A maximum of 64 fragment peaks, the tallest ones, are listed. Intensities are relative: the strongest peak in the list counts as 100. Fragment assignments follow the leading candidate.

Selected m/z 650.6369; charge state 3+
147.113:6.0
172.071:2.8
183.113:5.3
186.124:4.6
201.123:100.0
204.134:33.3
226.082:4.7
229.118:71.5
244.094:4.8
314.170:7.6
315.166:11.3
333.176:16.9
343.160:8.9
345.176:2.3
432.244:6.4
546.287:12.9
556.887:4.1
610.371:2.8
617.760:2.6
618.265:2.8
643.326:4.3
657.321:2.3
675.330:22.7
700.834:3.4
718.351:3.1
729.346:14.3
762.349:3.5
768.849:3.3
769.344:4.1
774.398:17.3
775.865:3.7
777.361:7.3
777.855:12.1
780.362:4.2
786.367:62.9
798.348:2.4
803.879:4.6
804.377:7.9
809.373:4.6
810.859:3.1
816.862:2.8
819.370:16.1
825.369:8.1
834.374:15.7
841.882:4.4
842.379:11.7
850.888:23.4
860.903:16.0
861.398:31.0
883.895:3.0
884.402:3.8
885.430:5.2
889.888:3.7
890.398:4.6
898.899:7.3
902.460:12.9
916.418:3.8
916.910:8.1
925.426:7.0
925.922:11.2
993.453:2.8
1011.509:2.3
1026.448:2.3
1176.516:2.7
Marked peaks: 147.113 y1 +K | 204.134 y2 +G | 333.176 y3 +E | 432.244 y4 +V | 546.287 y5 +N | 675.330 y6 +E | 774.398 y7 +V | 902.460 y8 +Q | 718.351 y11++ +ENK[Hex] | 775.865 y12++ +D | 804.377 y13++ +G | 861.398 y14++ +N | 925.922 y15++ +E | 229.118 b2 +VE | 343.160 b3 +N | 1176.516 b9 | 809.373 b13++ | 186.124 y2-H2O | 657.321 y6-H2O | 885.430 y8-NH3 | 916.910 y15-H2O++ | 201.123 a2 | 315.166 a3 | 172.071 internal NG | 226.082 internal EN-H2O | 244.094 internal EN
Top hit: VENGDENK[Hex]QVENVEGK
Estimated confidence: 45%
Alternatives: nothing close
Measured neutral mass: 1948.889 Da

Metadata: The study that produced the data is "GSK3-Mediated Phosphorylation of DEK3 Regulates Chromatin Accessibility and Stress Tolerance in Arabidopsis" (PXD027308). The sample was sourced from Arabidopsis thaliana. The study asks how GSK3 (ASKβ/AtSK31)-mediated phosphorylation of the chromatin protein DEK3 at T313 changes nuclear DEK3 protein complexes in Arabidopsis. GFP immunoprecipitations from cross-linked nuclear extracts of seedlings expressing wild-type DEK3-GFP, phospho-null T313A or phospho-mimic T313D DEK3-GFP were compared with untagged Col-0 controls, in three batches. Sample conditions: material: seedling nuclei; time: 10 days old; genotype: DEK3-GFP wild type; treatment: GFP immunoprecipitation; extract: anti-GFP pull-down of cross-linked nuclear extract. Proteolytic enzyme: trypsin. Instrument and fragmentation method: Q Exactive, HCD.